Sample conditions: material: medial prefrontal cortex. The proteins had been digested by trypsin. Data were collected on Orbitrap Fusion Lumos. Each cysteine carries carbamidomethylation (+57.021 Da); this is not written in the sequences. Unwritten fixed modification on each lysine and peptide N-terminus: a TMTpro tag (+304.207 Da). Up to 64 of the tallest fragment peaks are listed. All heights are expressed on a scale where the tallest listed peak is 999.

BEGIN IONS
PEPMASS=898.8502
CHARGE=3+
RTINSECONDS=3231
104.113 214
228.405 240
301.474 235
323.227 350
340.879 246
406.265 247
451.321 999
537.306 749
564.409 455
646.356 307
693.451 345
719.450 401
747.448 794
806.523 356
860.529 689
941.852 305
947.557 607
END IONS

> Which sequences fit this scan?
TMPILSPGNTQTLTELELK (very strong, 99%)

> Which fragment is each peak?
m/z 406.27: b1
m/z 451.32: y1
m/z 537.31: b2
m/z 564.41: y2
m/z 693.45: y3
m/z 719.45: a4
m/z 747.45: b4
m/z 806.52: y4
m/z 860.53: b5
m/z 947.56: b6

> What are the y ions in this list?
y1, y2, y3 and y4.